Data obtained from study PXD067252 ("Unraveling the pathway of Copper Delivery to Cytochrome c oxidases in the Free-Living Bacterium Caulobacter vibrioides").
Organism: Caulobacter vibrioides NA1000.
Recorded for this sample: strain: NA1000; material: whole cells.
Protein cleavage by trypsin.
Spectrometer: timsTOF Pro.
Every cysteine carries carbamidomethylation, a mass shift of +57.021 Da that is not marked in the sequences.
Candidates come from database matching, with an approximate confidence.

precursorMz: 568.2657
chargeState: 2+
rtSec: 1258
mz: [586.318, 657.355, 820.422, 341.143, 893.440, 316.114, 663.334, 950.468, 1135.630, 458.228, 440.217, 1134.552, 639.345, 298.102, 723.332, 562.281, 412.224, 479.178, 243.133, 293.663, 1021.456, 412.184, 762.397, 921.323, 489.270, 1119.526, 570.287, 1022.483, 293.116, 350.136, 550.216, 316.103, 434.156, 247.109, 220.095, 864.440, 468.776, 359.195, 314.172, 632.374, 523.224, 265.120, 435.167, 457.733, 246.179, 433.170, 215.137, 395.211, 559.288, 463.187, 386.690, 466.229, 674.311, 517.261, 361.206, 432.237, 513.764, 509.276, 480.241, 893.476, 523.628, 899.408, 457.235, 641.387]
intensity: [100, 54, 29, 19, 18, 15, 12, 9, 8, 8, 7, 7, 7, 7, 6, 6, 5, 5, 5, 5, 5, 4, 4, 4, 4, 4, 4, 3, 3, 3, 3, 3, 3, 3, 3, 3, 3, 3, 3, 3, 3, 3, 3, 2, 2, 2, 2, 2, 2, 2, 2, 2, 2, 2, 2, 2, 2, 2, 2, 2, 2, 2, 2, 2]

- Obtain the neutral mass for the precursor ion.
  Evaluating 2 × (m/z − 1.00728) gives 1134.517 Da.

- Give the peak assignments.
  246.179 [y2 +VK], 361.206 [y3 +D], 432.237 [y4 +A], 489.270 [y5 +G], 586.318 [y6 +P], 293.663 [y6^2], 657.355 [y7 +A], 820.422 [y8 +Y], 316.114 [b3 +DAE], 479.178 [b4 +Y], 550.216 [b5 +A], 639.345 [y7-18], 466.229 [y9-18^2], 298.102 [b3-18], 341.143 [internal-PGAD]

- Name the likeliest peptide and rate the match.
  DAEYAPGADVK 0.99
Further peaks fit a co-eluting peptide: IEAVYNSPDK [z=2] - 243.133 [b2], 314.172 [b3], 723.332 [y6], 893.440 [y8], 1022.483 [y9]